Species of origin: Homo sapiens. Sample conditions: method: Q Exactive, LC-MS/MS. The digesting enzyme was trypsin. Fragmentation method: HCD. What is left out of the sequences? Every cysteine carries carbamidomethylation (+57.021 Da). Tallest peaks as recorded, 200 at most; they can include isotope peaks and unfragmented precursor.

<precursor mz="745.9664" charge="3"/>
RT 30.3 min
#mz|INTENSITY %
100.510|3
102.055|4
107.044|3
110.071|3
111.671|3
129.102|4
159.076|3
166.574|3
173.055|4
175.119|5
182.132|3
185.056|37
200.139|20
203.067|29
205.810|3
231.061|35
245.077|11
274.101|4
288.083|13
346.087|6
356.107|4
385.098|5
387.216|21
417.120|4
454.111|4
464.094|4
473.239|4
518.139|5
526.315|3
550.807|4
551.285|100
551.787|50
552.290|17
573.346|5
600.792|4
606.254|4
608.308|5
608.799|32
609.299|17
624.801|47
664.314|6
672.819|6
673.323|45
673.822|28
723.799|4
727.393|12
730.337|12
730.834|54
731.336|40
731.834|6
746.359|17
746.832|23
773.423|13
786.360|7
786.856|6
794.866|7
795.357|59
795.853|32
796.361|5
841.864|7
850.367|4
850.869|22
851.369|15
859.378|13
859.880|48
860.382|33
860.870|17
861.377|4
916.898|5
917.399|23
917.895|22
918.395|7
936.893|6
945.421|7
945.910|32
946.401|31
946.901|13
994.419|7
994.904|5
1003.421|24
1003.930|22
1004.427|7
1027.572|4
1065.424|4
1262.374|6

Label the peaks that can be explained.
  175.12 y1 +R
  573.35 y4 +LRE
  773.42 y6 +AE
  387.22 y6 2+
  473.24 y8 2+ +GD
  551.29 y10 2+ +GV
  608.80 y11 2+ +N(deam)
  673.32 y12 2+ +E
  730.83 y13 2+ +D
  795.36 y14 2+ +E
  859.88 y15 2+ +E
  917.40 y16 2+ +D
  945.91 y17 2+ +G
  1003.42 y18 2+ +D
  231.06 b2 +DD
  346.09 b3 +D
  518.14 b5 +GD
  664.31 y12-H2O 2+
  786.36 y14-H2O 2+
  850.87 y15-H2O 2+
  936.89 y17-H2O 2+
  994.42 y18-H2O 2+
  994.90 y18-NH3 2+
  385.10 b4-H2O
  203.07 a2
  173.06 internal-DG
  245.08 internal-DE
  288.08 internal-DDG
  102.06 immonium E
  551.79 y10 2+ M+1
  552.29 y10 2+ M+2
  609.30 y11 2+ M+1
  673.82 y12 2+ M+1
  731.34 y13 2+ M+1
  731.83 y13 2+ M+2
  786.86 y14-H2O 2+ M+1
  795.85 y14 2+ M+1
  796.36 y14 2+ M+2
  851.37 y15-H2O 2+ M+1
  860.38 y15 2+ M+1
  917.90 y16 2+ M+1
  918.40 y16 2+ M+2
  1003.93 y18 2+ M+1
  1004.43 y18 2+ M+2

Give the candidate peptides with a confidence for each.
DDDGDEEDEN(deam)GVGDAELRER
Match probability: 0.99

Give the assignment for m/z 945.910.
At m/z 945.910: y17 2+, corresponding to the last 17 residues (GDEEDENGVGDAELRER), charge 2+.

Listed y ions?
y1, y4, y6, y8, y10, y11, y12, y13, y14, y15, y16, y17 and y18.

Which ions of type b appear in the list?
b2, b3 and b5.